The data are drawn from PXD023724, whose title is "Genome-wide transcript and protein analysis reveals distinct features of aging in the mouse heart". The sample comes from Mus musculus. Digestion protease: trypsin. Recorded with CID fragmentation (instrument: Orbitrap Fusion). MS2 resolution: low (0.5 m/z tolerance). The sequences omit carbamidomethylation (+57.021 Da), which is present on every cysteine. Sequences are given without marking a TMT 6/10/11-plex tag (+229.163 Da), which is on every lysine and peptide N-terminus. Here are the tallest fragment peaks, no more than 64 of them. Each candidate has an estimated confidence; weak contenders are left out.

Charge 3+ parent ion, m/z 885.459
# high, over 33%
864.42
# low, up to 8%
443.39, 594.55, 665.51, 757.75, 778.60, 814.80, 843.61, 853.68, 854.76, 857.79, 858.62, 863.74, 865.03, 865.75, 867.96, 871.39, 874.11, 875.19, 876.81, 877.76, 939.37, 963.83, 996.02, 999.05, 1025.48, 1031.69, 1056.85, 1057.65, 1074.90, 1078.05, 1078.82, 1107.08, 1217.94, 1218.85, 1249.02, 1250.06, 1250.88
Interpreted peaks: nothing assigned
Peptide matches: no confident match
Measured neutral mass: 2653.355 Da